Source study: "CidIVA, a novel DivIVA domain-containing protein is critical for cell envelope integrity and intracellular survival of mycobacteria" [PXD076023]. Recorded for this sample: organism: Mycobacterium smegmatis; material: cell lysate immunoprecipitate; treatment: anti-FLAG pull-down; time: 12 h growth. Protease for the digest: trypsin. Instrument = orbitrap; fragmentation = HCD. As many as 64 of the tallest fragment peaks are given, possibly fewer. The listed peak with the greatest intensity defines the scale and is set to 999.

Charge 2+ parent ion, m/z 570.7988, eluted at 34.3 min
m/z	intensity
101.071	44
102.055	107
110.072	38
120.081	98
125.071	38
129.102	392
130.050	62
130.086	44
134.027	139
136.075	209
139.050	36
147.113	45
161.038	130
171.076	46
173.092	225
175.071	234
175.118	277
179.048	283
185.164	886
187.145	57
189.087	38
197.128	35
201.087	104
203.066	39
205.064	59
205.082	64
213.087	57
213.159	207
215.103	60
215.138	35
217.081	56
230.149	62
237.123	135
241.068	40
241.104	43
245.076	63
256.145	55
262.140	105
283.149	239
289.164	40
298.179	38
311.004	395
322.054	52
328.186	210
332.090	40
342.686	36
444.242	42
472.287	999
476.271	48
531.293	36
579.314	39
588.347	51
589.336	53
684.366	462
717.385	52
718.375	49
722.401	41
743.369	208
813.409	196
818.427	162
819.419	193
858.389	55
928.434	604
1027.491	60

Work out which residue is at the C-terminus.
Arginine [R].

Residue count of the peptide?
10 residues in total.

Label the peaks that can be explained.
175.118 = y_1; 472.287 = y_4; 684.366 = y_6; 342.686 = y_6(2+); 813.409 = y_7; 928.434 = y_8; 213.159 = b_2; 328.186 = b_3; 185.164 = a_2; 197.128 = PV internal; 213.087 = PD internal; 215.103 = VD internal; 217.081 = DE-CO internal; 245.076 = DE internal; 102.055 = imm. E

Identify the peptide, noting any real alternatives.
- IVDEPDPVTR | 99%

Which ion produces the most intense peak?
m/z: 472.287 | Ion: y_4 | Description: the last 4 residues (PVTR), charge 1+

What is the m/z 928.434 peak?
It is y_8 at m/z 928.434: the last 8 residues (DEPDPVTR), charge 1+.

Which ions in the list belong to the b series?
b2 and b3.